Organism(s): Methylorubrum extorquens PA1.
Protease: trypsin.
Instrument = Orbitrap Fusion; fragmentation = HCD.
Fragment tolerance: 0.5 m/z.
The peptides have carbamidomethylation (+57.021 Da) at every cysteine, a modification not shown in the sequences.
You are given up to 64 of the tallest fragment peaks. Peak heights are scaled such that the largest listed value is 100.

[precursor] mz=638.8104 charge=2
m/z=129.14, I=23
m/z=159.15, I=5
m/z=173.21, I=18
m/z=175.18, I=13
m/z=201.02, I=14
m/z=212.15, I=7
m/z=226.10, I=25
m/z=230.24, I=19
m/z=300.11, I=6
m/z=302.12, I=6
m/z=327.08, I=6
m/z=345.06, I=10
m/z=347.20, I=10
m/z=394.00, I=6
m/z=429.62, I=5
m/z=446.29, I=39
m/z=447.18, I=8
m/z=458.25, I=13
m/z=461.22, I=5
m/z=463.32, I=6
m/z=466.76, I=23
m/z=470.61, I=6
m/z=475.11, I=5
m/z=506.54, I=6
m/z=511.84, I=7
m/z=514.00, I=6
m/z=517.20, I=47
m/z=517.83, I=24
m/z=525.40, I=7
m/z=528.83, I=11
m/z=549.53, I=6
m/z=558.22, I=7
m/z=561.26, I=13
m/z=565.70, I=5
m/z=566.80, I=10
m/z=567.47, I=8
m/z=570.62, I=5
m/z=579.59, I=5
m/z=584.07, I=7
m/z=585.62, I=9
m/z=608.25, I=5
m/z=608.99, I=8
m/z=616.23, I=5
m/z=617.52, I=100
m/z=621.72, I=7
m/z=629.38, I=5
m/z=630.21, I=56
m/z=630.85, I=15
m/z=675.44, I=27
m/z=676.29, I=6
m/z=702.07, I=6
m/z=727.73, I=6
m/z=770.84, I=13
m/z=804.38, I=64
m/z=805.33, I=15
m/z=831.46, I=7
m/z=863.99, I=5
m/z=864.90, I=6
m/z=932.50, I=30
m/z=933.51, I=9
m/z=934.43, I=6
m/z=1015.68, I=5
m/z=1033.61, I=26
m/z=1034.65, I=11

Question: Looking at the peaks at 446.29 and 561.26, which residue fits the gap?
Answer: The difference is 114.97, which corresponds to aspartate (D), residue mass 115.03.

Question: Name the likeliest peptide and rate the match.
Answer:
* [Carbamyl]-TVTKENDVGDR (85%)

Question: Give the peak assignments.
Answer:
  175.18 y(1)
  226.10 b(2)-H2O
  347.20 y(3)
  446.29 y(4)
  447.18 y(4) isotope
  466.76 y(8)++
  517.20 y(9)++
  561.26 y(5)
  566.80 y(10)++
  630.21 precursor-H2O++
  675.44 y(6)
  676.29 y(6) isotope
  804.38 y(7)
  805.33 y(7) isotope
  831.46 b(7)
  932.50 y(8)
  933.51 y(8) isotope
  1033.61 y(9)
  1034.65 y(9) isotope